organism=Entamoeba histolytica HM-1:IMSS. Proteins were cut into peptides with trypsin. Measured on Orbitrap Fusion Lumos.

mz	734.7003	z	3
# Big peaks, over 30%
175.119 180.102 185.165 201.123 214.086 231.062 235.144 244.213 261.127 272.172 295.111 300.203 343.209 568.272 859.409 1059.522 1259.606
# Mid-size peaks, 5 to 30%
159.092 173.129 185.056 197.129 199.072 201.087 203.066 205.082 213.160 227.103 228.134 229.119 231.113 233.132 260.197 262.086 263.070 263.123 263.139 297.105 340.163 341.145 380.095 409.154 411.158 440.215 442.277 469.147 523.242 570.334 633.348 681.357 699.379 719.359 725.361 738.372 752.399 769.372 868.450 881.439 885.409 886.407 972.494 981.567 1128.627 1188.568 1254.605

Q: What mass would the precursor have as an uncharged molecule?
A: Mass (neutral) 2201.079 Da, computed as (m/z − 1.00728) × 3.

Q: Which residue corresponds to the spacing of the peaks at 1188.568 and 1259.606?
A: The two peaks differ by 71.038; this matches alanine (A), residue mass 71.037.

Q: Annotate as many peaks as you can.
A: [(175.119, "y1 +R"), (272.172, "y2 +P"), (343.209, "y3 +A"), (442.277, "y4 +V"), (570.334, "y5 +Q"), (699.379, "y6 +E"), (859.409, "y7 +C(+57.02)"), (972.494, "y8 +I"), (1059.522, "y9 +S"), (1188.568, "y10 +E"), (1259.606, "y11 +A"), (263.139, "b2 +YV"), (235.144, "a2"), (341.145, "int PEN"), (440.215, "int VPEN"), (568.272, "int PENVQ"), (681.357, "int PENVQI")]

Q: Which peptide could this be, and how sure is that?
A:
1. YVPENVQIAESIC(+57.02)EQVAPR | very strong

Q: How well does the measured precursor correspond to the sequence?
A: The calculated value is m/z 734.7002, and the resulting error is +0.2 ppm.

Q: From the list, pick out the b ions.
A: b2.